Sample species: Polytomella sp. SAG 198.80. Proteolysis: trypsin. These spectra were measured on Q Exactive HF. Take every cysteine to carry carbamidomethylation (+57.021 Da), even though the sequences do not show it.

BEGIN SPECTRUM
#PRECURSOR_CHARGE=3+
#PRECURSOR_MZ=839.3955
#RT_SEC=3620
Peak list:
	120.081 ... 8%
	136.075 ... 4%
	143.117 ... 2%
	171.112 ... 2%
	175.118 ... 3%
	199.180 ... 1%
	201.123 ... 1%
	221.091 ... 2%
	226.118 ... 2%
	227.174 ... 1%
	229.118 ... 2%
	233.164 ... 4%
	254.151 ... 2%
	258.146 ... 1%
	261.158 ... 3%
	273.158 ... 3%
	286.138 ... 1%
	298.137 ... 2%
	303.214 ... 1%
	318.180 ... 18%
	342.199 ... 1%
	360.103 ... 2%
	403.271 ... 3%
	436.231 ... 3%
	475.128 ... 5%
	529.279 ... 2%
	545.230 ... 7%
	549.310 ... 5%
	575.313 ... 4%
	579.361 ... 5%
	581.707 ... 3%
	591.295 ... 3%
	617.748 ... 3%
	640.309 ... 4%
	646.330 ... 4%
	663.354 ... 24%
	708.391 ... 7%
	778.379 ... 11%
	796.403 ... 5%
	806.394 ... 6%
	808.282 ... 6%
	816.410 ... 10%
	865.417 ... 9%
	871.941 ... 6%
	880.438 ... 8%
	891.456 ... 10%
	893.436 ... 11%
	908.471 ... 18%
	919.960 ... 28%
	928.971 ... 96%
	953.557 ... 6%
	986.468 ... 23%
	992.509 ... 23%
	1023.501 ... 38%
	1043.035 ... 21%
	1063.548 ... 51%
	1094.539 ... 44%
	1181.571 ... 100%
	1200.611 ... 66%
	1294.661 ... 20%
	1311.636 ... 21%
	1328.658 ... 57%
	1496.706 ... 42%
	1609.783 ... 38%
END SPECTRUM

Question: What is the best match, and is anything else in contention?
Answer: YGIDDEDVLDSLSADAEEYLKR (confidence 0.99)

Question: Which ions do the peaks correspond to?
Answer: 136.075 imm Y, 175.118 y1, 221.091 b2, 286.138 int(GID), 303.214 y2, 360.103 int(DDE), 475.128 int(DDED), 579.361 y4, 591.295 y10^2+, 708.391 y5, 796.403 y14-H2O^2+, 808.282 b7, 891.456 y7-NH3, 908.471 y7, 1023.501 y8, 1094.539 y9, 1181.571 y10, 1294.661 y11, 1496.706 y13, 1609.783 y14

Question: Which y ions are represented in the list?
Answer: y1, y2, y4, y5, y7, y8, y9, y10, y11, y13 and y14.

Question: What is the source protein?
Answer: PRP1 splicing factor N-terminal domain-containing protein (PPAR00522_LOCUS13048, A0A7S0YI54, Polytomella parva), residues 539 to 560.